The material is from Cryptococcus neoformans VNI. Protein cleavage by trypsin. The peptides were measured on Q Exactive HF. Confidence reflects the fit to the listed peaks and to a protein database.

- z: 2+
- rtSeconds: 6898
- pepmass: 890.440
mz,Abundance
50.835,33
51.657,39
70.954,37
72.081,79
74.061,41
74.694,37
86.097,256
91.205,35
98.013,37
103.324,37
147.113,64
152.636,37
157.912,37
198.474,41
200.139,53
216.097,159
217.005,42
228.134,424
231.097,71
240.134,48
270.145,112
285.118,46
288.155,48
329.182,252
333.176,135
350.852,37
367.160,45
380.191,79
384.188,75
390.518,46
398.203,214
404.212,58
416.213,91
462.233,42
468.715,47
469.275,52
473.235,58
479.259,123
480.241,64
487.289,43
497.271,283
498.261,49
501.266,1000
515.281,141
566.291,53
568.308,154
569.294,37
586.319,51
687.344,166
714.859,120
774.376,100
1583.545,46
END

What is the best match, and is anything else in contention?
1. LNTSVASFWSWPAGEK (prob. 99%)

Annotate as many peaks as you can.
72.081 = V immonium; 74.061 = T immonium; 86.097 = L/I immonium; 147.113 = y(1)+; 200.139 = a(2)+; 216.097 = internal NT; 228.134 = b(2)+; 270.145 = internal TSV-H2O; 288.155 = internal TSV; 329.182 = b(3)+; 333.176 = y(3)+; 398.203 = b(4)-H2O+; 404.212 = y(4)+; 416.213 = b(4)+; 487.289 = a(5)+; 497.271 = b(5)-H2O+; 501.266 = y(5)+; 515.281 = b(5)+; 568.308 = b(6)-H2O+; 569.294 = b(6)-NH3+; 586.319 = b(6)+; 687.344 = y(6)+; 774.376 = y(7)+

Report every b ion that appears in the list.
b2, b3, b4, b5 and b6.